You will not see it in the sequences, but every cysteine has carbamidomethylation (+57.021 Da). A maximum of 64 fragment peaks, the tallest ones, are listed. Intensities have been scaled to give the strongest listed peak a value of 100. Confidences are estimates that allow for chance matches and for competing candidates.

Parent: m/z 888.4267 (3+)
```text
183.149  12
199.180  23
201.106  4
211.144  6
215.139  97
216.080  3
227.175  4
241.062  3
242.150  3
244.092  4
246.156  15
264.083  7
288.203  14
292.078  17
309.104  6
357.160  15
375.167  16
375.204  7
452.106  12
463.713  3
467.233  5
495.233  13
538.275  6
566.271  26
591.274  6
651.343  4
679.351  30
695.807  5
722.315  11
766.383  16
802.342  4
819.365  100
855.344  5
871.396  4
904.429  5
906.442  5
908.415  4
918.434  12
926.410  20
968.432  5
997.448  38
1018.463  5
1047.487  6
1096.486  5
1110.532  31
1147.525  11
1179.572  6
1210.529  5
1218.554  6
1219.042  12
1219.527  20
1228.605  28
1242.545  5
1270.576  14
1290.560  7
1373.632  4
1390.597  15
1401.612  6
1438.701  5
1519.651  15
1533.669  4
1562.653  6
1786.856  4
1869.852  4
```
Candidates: {"ILPLCDRYVNEAGDEVPMTDEAR": "probable"}
PTMs: only the fixed ones | Calculated mass: 2662.2367 Da | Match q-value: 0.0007
Peak identities: 819.365 is y7, 199.180 is a2, 1219.527 is y11, 246.156 is y2, 918.434 is y8, 1219.042 is y21++, 722.315 is y6, 1290.560 is y12, 591.274 is y5, 1047.487 is y9, 1210.529 is y21-NH3++, 802.342 is y7-NH3, 244.092 is int AGD, 227.175 is b2

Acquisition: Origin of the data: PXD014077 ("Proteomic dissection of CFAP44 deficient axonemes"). Sample organism: Leishmania mexicana MHOM/GT/2001/U1103. Proteins were cut into peptides with trypsin. Spectra from Q Exactive, fragmentation method HCD.